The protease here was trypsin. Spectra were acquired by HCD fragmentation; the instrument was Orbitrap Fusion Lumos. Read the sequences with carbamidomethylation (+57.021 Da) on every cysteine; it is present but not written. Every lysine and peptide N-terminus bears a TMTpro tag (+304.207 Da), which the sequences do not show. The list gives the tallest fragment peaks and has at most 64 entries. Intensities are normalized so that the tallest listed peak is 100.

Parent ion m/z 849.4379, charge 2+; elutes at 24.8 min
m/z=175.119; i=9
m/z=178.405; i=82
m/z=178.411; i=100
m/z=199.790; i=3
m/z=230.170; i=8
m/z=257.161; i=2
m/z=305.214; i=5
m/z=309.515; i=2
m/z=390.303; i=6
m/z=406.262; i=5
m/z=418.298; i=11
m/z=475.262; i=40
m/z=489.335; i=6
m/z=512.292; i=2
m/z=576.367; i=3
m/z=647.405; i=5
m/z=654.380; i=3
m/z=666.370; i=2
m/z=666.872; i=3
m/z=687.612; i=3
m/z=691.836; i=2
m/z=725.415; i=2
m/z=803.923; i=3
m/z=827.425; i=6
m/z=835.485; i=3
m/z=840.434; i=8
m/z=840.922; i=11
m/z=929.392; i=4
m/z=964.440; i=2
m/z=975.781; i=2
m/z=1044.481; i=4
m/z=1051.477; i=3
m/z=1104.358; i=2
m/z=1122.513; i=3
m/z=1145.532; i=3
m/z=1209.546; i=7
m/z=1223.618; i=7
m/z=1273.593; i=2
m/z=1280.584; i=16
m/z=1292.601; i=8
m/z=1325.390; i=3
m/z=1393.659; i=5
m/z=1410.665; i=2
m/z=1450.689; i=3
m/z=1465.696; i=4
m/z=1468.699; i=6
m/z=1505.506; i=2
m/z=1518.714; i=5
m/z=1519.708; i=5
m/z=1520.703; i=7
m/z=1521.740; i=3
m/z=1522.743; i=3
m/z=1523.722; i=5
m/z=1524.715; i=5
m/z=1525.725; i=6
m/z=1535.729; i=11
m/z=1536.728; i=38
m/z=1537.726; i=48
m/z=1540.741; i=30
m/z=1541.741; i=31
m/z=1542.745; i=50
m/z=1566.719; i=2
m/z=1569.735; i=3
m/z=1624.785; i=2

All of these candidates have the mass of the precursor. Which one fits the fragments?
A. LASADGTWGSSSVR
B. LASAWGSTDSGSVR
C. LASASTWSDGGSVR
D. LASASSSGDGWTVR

LASASTWSDGGSVR, labeled C.

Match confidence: high
Annotation: 475.262 -> y5+; 1280.584 -> y13+; 418.298 -> b1+; 840.922 -> p-NH3++; 175.119 -> y1+; 840.434 -> p-H2O++; 1209.546 -> y12+; 1223.618 -> b9+; 489.335 -> b2+; 390.303 -> a1+; 305.214 -> cleaved tag; 647.405 -> b4+; 1051.477 -> y10+; 835.485 -> b6+; 1122.513 -> y11+; 576.367 -> b3+; 257.161 -> y2-NH3+; 964.440 -> y9+